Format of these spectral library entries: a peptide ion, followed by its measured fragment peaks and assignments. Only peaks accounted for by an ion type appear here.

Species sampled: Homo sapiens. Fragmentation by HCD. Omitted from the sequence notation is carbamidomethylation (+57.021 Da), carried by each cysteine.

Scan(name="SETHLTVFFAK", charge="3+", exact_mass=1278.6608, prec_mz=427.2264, productMz=[110.071, 120.081, 129.102, 130.086, 147.112, 189.086, 200.138, 201.122, 211.118, 217.081, 218.149, 239.113, 247.143, 251.149, 256.645, 267.148, 295.142, 326.157, 348.192, 350.144, 352.197, 365.217, 368.153, 437.175, 453.244, 455.187, 481.775, 512.285, 523.298, 532.299, 540.274, 568.270, 587.812, 611.355, 651.306, 669.316, 712.400, 750.375, 768.384, 825.483], i=[33, 100, 56, 38, 57, 83, 10, 11, 10, 27, 65, 67, 9, 13, 7, 22, 21, 7, 8, 18, 24, 58, 8, 12, 8, 24, 35, 75, 8, 35, 7, 18, 18, 27, 29, 21, 54, 19, 7, 65], label=["H immonium", "F immonium", "y1-H2O", "y1-NH3", "y1", "a2", "y2-H2O", "y2-NH3", "TH-CO internal", "b2", "y2", "TH internal", "VF internal", "HL internal", "y4++", "FF-CO internal", "FF internal", "b6-H2O++", "y3-NH3", "ETH-H2O internal", "THL internal", "y3", "ETH internal", "b4-H2O", "THLT internal", "b4", "y8++", "y4", "y9-H2O++", "y9++", "a5", "b5", "y10-H2O++", "y5", "b6-H2O", "b6", "y6", "b7-H2O", "b7", "y7"])
Probability correct: 0.99

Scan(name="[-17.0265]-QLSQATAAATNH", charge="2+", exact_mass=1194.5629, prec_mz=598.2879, productMz=[101.071, 110.072, 156.077, 197.128, 270.120, 287.135, 311.172, 312.156, 329.183, 371.167, 422.203, 440.215, 442.205, 511.251, 513.241, 584.278, 594.288, 685.325, 738.351, 756.366], i=[49, 18, 31, 17, 46, 13, 14, 29, 16, 36, 48, 50, 70, 53, 84, 84, 43, 100, 17, 80], label=["Q immonium", "H immonium", "y1", "a2", "y2", "SQA internal", "LSQ-H2O internal", "b3", "LSQ internal", "y3", "b4-H2O", "b4", "y4", "b5", "y5", "y6", "b6-H2O", "y7", "y8-H2O", "y8"])
Probability correct: 0.99

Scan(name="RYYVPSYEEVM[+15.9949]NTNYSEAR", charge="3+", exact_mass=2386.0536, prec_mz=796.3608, productMz=[136.076, 246.155, 262.085, 375.201, 462.230, 477.200, 483.238, 542.228, 554.307, 582.305, 594.270, 625.292, 739.340, 748.376, 766.384, 822.378, 840.390, 929.448, 937.399, 954.423, 1037.459, 1058.492, 1084.432, 1101.461, 1159.545, 1187.540, 1200.551, 1286.607], i=[34, 30, 5, 6, 22, 9, 7, 6, 13, 100, 10, 23, 45, 23, 25, 12, 30, 36, 10, 67, 27, 30, 13, 39, 12, 71, 12, 12], label=["Y immonium", "y2", "M[+15.9949]N internal", "y3", "y4", "PSYE internal", "b3", "y9-H2O++", "a4", "b4", "b9++", "y5", "y6", "b6-H2O", "b6", "y7-H2O", "y7", "b7", "y8-NH3", "y8", "y9-CH4SO", "b8", "y9-NH3", "y9", "a9", "b9", "y10", "b10"])
Probability correct: 0.99

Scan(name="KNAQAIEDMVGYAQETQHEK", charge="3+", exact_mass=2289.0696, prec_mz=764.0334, productMz=[110.072, 129.103, 136.076, 193.098, 200.103, 221.092, 245.078, 258.146, 267.110, 297.158, 413.216, 513.283, 626.367, 642.321, 645.301, 771.368, 824.364, 870.435, 882.403, 899.428, 970.454, 1001.479, 1133.516, 1157.551, 1190.554], i=[12, 43, 83, 15, 9, 9, 18, 13, 14, 11, 46, 10, 17, 51, 11, 55, 11, 73, 38, 14, 82, 75, 13, 68, 100], label=["H immonium", "y1-H2O", "Y immonium", "GY-CO internal", "AQ internal", "GY internal", "ED internal", "y2-H2O", "HE internal", "b3-NH3", "y3", "b5", "b6", "y5", "y11++", "y6", "y14-NH3++", "b8", "y7-NH3", "y7", "y8", "b9", "y9", "b11", "y10"])
Probability correct: 0.99